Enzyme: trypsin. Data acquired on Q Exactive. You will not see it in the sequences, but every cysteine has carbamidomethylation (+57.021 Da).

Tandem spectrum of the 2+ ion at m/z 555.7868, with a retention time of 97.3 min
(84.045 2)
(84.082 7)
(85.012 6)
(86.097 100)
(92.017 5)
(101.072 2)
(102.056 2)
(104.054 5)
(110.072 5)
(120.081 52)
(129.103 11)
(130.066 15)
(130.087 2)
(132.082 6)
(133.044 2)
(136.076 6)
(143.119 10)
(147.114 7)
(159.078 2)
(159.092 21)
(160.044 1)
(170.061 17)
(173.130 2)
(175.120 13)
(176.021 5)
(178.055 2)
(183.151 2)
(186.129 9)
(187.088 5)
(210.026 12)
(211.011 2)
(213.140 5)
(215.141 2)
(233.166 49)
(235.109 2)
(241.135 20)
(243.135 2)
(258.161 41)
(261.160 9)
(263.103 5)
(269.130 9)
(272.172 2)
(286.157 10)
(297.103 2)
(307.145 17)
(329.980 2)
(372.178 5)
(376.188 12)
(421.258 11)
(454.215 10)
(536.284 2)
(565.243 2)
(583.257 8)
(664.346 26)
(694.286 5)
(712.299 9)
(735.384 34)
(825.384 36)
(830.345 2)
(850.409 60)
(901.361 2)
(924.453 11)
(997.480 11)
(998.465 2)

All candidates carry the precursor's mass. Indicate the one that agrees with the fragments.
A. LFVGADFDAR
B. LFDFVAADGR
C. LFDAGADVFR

LFDAGADVFR, choice C. Matched b and y ions stand at 4 for A, 6 for B and 9 for C.

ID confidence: high
Matched peaks: [(86.097, "imm(L/I)"), (120.081, "imm(F)"), (175.120, "y1"), (233.166, "a2"), (235.109, "int(FD-CO)"), (261.160, "b2"), (263.103, "int(FD)"), (376.188, "b3"), (421.258, "y3"), (536.284, "y4"), (664.346, "y6"), (735.384, "y7"), (850.409, "y8"), (997.480, "y9")]